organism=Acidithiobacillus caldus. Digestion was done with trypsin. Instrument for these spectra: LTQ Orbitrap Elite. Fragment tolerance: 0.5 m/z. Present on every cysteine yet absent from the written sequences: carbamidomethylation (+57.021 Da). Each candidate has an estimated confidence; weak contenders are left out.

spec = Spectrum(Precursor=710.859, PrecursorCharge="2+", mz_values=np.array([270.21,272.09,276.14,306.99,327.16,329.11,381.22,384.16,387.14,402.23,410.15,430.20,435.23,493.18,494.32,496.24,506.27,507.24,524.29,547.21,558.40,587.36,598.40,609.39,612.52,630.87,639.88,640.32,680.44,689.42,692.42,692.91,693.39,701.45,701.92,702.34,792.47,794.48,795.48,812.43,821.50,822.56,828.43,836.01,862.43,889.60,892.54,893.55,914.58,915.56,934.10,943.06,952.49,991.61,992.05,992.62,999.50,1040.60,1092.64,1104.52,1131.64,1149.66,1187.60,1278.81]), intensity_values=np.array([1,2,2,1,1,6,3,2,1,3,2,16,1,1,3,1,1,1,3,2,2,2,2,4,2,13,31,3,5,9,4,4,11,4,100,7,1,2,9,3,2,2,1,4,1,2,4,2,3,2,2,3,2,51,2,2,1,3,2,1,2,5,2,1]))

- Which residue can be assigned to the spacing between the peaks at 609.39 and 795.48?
  With a residue mass of 186.08, tryptophan (W) matches the gap of 186.09.

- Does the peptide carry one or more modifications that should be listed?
  Yes, list carbamylation on the N-terminus.

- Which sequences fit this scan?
  (carb)-VEGTPVWDIFSK 90%

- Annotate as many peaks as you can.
  272.09 = b2; 329.11 = b3; 381.22 = y3; 402.23 = a4; 430.20 = b4; 494.32 = y4; 598.40 = a6; 609.39 = y5; 630.87 = y11-H2O++; 639.88 = y11++; 701.92 = parent-H2O++; 795.48 = y6; 812.43 = b7; 991.61 = y8; 1040.60 = b9; 1092.64 = y9; 1149.66 = y10; 1187.60 = b10